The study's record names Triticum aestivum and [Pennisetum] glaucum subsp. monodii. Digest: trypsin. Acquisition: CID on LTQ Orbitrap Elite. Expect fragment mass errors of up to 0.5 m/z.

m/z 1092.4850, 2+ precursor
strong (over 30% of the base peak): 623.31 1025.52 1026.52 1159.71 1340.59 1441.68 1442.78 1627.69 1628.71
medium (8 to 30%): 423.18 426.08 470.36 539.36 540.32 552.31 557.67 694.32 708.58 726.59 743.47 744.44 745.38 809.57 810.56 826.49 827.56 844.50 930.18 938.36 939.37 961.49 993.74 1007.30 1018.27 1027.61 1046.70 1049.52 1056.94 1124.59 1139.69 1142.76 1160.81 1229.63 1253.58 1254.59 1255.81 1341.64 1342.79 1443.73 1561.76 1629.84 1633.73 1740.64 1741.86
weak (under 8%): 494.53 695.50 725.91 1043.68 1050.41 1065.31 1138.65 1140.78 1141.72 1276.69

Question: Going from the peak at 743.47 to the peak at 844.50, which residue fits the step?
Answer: Gap: 101.03 | Match: threonine (T) | Residue mass: 101.05

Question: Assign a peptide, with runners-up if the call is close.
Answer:
* DNLTLWTSDISEDAAEEM(+15.99)K (confidence 0.99)

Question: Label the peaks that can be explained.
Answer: 423.18 [y3]; 552.31 [y4]; 623.31 [y5]; 694.32 [y6]; 938.36 [y8]; 1025.52 [y9]; 1138.65 [y10]; 1253.58 [y11]; 1340.59 [y12]; 1441.68 [y13]; 1627.69 [y14]; 743.47 [b6]; 844.50 [b7]; 1159.71 [b10]; 1561.76 [b14]; 539.36 [b5-H2O]; 826.49 [b7-H2O]; 1141.72 [b10-H2O]; 1229.63 [b11-NH3]; 695.50 [y6 M+1]; 744.44 [b6 M+1]; 827.56 [b7-H2O M+1]; 939.37 [y8 M+1]; 1026.52 [y9 M+1]; 1160.81 [b10 M+1]; 1341.64 [y12 M+1]; 1442.78 [y13 M+1]; 1628.71 [y14 M+1]

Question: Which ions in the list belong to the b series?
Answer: b6, b7, b10 and b14.